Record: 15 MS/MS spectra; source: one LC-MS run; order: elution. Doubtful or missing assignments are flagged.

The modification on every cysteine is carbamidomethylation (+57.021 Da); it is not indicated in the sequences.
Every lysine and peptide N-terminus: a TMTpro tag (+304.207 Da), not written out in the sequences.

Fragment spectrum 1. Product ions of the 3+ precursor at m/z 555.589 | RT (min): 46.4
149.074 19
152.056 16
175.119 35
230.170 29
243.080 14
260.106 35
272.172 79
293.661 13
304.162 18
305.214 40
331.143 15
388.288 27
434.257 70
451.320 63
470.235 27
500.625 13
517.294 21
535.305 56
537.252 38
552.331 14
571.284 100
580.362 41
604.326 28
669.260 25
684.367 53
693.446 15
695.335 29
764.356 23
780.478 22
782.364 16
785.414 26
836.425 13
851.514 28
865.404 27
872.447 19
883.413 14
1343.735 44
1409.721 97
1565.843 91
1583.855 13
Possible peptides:
1) ETCSTLTES(+79.97)PR	firm
Fragment matches: 175.119 y1; 272.172 y2; 305.214 cleaved tag; 434.257 b1; 470.235 y4-98; 517.294 b2-18; 535.305 b2; 571.284 y5-98; 669.260 y5; 684.367 y6-98; 695.335 b3; 764.356 b4-18; 782.364 b4; 785.414 y7-98; 865.404 b5-18; 872.447 y8-98; 883.413 b5

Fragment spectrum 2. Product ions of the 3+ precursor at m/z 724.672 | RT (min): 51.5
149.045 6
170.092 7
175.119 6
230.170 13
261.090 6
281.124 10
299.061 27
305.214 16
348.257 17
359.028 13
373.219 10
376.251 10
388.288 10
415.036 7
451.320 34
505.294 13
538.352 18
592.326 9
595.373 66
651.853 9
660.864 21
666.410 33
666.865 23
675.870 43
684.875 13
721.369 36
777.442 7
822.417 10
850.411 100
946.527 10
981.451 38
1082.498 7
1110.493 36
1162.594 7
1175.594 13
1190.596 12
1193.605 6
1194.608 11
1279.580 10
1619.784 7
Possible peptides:
1) AESEEMETS(+79.97)QAGSK	good
2) AESEEMET(+79.97)SQAGSK	speculative
Fragment matches (best match): 261.090 EM internal; 305.214 cleaved tag; 348.257 a1; 376.251 b1; 451.320 y1; 505.294 b2; 538.352 y2; 592.326 b3; 595.373 y3; 666.410 y4; 721.369 b4; 777.442 y5-17; 822.417 a5; 850.411 b5; 981.451 b6; 1082.498 a7; 1110.493 b7

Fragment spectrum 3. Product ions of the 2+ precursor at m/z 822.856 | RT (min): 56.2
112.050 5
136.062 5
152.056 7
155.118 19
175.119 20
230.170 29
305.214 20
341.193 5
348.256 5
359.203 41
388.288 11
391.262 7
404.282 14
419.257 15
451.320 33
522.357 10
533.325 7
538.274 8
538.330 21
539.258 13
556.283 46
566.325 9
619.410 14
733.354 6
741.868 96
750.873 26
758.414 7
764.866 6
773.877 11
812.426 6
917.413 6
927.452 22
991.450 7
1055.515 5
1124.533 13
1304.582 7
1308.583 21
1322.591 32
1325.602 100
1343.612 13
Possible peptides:
1) NFM(+15.99)YDQS(+79.97)PSR	firm
Fragment matches: 175.119 y1; 305.214 cleaved tag; 341.193 y3-18; 359.203 y3; 391.262 a1; 419.257 b1; 538.330 a2; 556.283 y5-98; 566.325 b2; 812.426 b4-64; 927.452 b5-64; 991.450 b5; 1055.515 b6-64

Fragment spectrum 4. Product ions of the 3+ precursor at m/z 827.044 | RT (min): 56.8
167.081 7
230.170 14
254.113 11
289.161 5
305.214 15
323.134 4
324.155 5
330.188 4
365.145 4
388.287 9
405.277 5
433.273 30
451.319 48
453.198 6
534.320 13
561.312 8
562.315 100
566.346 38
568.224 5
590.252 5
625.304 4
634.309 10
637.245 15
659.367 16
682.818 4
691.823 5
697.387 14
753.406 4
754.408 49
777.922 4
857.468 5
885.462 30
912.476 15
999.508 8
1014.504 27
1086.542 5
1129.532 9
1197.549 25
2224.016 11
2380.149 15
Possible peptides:
1) QEPPEEDS(+79.97)PSSSAGMDK	firm
Fragment matches: 305.214 cleaved tag; 324.155 EPP internal; 405.277 a1; 433.273 b1; 451.319 y1; 453.198 EPPE internal; 534.320 a2; 562.315 b2; 566.346 y2; 568.224 PPEED internal; 659.367 b3; 697.387 y3; 754.408 y4; 857.468 a5; 885.462 b5; 912.476 y6; 999.508 y7; 1014.504 b6; 1086.542 y8; 1129.532 b7

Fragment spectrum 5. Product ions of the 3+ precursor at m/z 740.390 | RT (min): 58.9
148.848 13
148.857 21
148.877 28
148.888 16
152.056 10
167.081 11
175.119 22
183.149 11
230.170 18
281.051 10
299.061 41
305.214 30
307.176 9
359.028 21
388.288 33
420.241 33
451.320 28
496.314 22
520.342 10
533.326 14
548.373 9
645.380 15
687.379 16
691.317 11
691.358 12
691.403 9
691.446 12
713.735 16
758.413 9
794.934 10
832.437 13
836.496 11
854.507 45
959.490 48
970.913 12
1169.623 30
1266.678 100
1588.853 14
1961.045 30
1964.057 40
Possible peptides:
1) DIPSDTQS(+79.97)PVSTKR	fair
2) DIPSDT(+79.97)QSPVSTKR	speculative
Fragment matches (best match): 175.119 y1; 305.214 cleaved tag; 420.241 b1; 496.314 y6^2; 533.326 b2; 645.380 y9-98^2; 691.446 y3-17; 794.934 y12-98^2; 832.437 b5; 1588.853 y12-98

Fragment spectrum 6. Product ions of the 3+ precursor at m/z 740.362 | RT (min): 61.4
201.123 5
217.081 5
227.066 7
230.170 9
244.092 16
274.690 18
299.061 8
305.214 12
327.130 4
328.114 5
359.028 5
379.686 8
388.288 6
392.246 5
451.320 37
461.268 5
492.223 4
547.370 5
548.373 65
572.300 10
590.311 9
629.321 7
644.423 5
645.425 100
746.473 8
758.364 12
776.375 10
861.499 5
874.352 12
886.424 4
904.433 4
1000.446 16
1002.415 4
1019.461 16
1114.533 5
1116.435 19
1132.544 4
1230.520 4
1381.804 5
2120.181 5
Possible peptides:
1) SS(+79.97)EGEQDLQDTPPK	good
Fragment matches: 217.081 DT internal; 244.092 QD internal; 274.690 y2^2; 305.214 cleaved tag; 392.246 b1; 451.320 y1; 461.268 b2-98; 548.373 y2; 590.311 b3-98; 645.425 y3; 746.473 y4; 776.375 b5-98; 861.499 y5; 874.352 b5; 904.433 b6-98; 1002.415 b6; 1019.461 b7-98; 1132.544 b8-98; 1230.520 b8

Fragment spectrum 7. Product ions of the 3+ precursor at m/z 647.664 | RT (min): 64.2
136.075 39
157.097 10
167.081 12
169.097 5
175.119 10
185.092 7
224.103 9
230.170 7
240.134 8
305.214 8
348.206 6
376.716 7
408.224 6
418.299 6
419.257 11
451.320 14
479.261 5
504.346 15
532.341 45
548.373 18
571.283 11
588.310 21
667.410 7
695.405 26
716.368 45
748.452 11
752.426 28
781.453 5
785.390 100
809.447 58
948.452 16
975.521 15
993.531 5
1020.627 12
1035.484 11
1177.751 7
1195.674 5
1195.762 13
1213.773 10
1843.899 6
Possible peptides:
1) Y(+79.97)EDLARNPM(+15.99)K	good
Fragment matches: 136.075 Imm-Y; 305.214 cleaved tag; 348.206 y3^2; 451.320 y1; 695.405 y3; 809.447 y4

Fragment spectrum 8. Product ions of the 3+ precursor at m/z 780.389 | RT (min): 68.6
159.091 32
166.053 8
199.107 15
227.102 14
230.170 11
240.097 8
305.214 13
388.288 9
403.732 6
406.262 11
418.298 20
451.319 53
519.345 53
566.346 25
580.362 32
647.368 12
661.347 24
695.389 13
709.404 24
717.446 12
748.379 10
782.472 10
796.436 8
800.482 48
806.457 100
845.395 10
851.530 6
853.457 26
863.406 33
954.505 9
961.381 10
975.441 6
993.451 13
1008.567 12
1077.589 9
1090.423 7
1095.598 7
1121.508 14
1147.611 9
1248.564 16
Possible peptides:
1) LTPTT(+79.97)PESSSTGTEDK	fair
2) LTPTTPES(+79.97)SSTGTEDK	speculative
Fragment matches (best match): 305.214 cleaved tag; 418.298 b1; 451.319 y1; 519.345 b2; 566.346 y2; 695.389 y3; 717.446 b4; 796.436 y4; 800.482 b5-98; 853.457 y5; 954.505 y6

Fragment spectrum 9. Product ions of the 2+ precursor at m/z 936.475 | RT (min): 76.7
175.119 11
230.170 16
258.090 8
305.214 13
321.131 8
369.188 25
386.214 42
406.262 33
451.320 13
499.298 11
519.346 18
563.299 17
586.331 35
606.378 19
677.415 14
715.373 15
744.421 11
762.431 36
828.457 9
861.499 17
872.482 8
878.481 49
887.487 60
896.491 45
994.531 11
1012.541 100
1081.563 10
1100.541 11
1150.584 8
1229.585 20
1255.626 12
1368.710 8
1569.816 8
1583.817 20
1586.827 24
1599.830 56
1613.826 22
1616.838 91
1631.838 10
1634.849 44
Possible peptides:
1) TISSS(+79.97)PSIESLPGGR	good
2) TISS(+79.97)SPSIESLPGGR	speculative
Fragment matches (best match): 175.119 y1; 305.214 cleaved tag; 369.188 y4-17; 386.214 y4; 406.262 b1; 499.298 y5; 519.346 b2; 586.331 y6; 606.378 b3; 715.373 y7; 762.431 b5-98; 828.457 y8; 887.487 precursor-98^2; 994.531 y10-18; 1012.541 y10; 1081.563 y11-98; 1255.626 y13-98; 1368.710 y14-98

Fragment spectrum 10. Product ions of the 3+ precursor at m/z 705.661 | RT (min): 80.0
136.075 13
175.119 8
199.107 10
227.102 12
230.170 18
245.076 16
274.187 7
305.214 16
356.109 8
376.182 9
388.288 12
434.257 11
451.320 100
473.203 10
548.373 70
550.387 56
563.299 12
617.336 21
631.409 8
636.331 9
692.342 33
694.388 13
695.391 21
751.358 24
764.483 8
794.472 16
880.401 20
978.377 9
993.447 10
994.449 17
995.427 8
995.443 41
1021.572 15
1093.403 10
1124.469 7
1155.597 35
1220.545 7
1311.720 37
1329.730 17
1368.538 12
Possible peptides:
1) FS(+79.97)DDEDEEDVVK	firm
Fragment matches: 305.214 cleaved tag; 451.320 y1; 550.387 y2; 636.331 b3-98; 751.358 b4-98; 764.483 y4; 880.401 b5-98; 978.377 b5; 995.427 b6-98; 1093.403 b6; 1124.469 b7-98; 1368.538 b9-98

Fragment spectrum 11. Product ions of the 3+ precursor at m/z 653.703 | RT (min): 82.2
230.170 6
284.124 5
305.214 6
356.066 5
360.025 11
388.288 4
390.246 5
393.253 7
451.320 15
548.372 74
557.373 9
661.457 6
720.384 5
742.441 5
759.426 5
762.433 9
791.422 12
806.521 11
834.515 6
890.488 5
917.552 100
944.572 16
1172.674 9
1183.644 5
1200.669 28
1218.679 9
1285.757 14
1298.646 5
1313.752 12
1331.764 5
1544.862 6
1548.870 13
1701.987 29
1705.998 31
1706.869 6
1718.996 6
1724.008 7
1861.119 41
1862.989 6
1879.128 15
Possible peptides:
1) RIPYT(+79.97)PGEIPK	firm
Fragment matches: 284.124 PGE internal; 305.214 cleaved tag; 451.320 y1; 548.372 y2; 557.373 b2-17; 661.457 y3; 806.521 a4; 834.515 b4; 917.552 b5-98; 944.572 y6; 1200.669 b8-98; 1298.646 b8; 1313.752 b9-98

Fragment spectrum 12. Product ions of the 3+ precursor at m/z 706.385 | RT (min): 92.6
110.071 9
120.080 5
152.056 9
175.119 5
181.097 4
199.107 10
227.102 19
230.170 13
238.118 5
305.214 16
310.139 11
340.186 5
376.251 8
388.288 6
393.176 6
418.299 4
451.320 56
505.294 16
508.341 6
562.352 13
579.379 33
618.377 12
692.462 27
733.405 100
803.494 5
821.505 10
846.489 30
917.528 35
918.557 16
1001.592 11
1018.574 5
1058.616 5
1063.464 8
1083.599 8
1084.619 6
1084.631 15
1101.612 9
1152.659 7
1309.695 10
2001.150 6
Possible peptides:
1) AELDIATT(+79.97)PELQK	firm
Fragment matches: 199.107 PE-28 internal; 227.102 PE internal; 305.214 cleaved tag; 340.186 PEL internal; 376.251 b1; 451.320 y1; 505.294 b2; 562.352 y2-17; 579.379 y2; 618.377 b3; 692.462 y3; 733.405 b4; 803.494 y4-18; 821.505 y4; 846.489 b5; 917.528 b6; 918.557 y5; 1001.592 y6-98; 1018.574 b7; 1101.612 b8-98

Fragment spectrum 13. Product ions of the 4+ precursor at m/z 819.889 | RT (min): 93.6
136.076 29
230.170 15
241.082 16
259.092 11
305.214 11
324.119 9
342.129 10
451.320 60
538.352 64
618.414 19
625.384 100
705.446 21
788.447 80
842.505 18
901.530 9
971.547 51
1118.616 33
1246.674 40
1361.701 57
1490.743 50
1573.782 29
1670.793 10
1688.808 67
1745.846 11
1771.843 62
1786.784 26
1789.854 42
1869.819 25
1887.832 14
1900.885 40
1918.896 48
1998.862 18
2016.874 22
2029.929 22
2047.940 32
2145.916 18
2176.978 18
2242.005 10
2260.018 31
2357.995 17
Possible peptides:
1) SLLSHEFQDETDT(+79.97)EEETLYSSK	tentative
2) SLLSHEFQDET(+79.97)DTEEETLYSSK	speculative
3) SLLSHEFQDETDTEEET(+79.97)LYSSK	speculative
Fragment matches (best match): 136.076 Imm-Y; 241.082 EE-18 internal; 259.092 EE internal; 305.214 cleaved tag; 451.320 y1; 538.352 y2; 618.414 b3; 625.384 y3; 705.446 b4; 788.447 y4; 842.505 b5; 901.530 y5; 971.547 b6; 1118.616 b7; 1246.674 b8; 1361.701 b9; 1490.743 b10; 1573.782 b11-18; 1688.808 b12-18; 1786.784 y12; 1789.854 b13-98; 1869.819 b13-18; 1887.832 b13; 1918.896 b14-98; 1998.862 b14-18; 2016.874 b14; 2047.940 b15-98; 2145.916 b15; 2176.978 b16-98; 2357.995 b17-18

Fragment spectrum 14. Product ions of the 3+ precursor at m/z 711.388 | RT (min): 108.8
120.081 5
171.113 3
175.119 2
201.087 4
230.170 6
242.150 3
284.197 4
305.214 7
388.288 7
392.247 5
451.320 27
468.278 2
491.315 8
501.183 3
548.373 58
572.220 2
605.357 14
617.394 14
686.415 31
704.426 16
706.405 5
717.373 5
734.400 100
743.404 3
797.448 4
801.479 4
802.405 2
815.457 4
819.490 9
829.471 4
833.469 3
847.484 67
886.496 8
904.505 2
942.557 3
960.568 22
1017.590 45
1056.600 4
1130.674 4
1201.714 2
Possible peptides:
1) SVNEILGLAESS(+79.97)PK	good
Fragment matches: 171.113 LG internal; 201.087 AE internal; 242.150 GLA internal; 284.197 ILG internal; 305.214 cleaved tag; 392.247 b1; 451.320 y1; 491.315 b2; 548.373 y2; 605.357 b3; 617.394 y3-98; 704.426 y4-98; 706.405 a4; 717.373 b4-17; 734.400 b4; 802.405 y4; 819.490 a5; 829.471 b5-18; 833.469 y5-98; 847.484 b5; 904.505 y6-98; 942.557 b6-18; 960.568 b6; 1017.590 b7; 1130.674 b8; 1201.714 b9

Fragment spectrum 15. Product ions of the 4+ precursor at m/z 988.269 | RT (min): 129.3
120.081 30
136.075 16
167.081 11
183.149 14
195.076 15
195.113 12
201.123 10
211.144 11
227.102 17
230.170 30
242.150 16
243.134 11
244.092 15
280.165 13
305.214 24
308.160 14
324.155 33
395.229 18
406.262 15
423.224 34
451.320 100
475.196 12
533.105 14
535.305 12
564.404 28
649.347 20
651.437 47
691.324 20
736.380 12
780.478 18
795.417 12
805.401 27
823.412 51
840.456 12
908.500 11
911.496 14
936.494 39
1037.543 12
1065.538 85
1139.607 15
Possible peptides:
1) TENSSLEPPEVPS(+79.97)PILQNEAALEVLQESIK	good
Fragment matches: 183.149 PI-28 internal; 195.113 PP internal; 201.123 SL internal; 211.144 PI internal; 227.102 EP internal; 242.150 LQ internal; 243.134 LE internal; 244.092 EN internal; 305.214 cleaved tag; 324.155 EPP internal; 406.262 b1; 423.224 PPEV internal; 451.320 y1; 475.196 PS(+79.97)PI internal; 535.305 b2; 564.404 y2; 649.347 b3; 651.437 y3; 736.380 b4; 780.478 y4; 795.417 a5; 805.401 b5-18; 823.412 b5; 908.500 a6; 936.494 b6; 1037.543 a7; 1065.538 b7

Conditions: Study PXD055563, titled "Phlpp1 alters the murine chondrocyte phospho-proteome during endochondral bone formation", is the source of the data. Source species: Mus musculus. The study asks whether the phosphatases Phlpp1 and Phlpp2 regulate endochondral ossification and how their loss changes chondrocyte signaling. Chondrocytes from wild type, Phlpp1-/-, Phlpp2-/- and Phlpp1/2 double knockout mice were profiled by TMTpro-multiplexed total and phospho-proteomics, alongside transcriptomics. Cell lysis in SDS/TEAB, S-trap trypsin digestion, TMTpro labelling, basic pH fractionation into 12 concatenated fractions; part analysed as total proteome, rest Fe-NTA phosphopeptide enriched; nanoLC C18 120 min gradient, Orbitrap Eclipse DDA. Sample conditions: material: chondrocytes; extract: phosphopeptide enriched (Fe-NTA); fraction: 05. The enzyme used for digestion was trypsin.